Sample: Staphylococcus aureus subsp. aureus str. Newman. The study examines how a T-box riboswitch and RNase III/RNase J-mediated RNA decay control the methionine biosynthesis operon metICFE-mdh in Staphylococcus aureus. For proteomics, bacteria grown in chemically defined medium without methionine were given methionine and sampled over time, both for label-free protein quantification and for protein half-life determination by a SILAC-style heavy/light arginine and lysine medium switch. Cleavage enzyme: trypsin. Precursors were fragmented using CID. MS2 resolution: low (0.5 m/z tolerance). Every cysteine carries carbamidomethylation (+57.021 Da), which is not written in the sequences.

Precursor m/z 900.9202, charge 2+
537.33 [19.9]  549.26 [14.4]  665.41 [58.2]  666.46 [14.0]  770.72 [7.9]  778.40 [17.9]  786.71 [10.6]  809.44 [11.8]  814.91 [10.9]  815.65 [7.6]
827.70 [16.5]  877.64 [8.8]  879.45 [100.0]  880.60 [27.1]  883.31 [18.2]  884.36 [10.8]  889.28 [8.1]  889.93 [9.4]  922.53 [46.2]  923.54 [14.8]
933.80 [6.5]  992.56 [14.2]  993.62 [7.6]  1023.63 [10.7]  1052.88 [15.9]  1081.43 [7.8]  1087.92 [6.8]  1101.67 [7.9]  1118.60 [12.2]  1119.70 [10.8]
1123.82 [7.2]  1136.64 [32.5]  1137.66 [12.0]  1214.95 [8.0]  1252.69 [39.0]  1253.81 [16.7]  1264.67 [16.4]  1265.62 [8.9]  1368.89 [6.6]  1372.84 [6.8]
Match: GDFNDPYITLKPEYE
Match confidence: 0.99
Modifications: none
Share of listed intensity explained: 76%
Bonds covered: 8 of 14
From protein: Isoleucine--tRNA ligase (ileS, A6QG93)
Species: Staphylococcus aureus
Cleavage: one end was not made by the enzyme
Stretches of unproven order: G1-D2, F3-D5, P6-Y7, P12-Y14
Peak identities: y4 537.33, b5 549.26, y5 665.41, y5 iso1 666.46, y6 778.40, b7 809.44, y13^2+ 814.91, b14^2+ 827.70, y7 879.45, y7 iso1 880.60, b8 922.53, b8 iso1 923.54, y8 992.56, y8 iso1 993.62, b9 1023.63, b10-H2O 1118.60, b10-H2O iso1 1119.70, b10 1136.64, y10 1252.69, y10 iso1 1253.81, b11 1264.67, b11 iso1 1265.62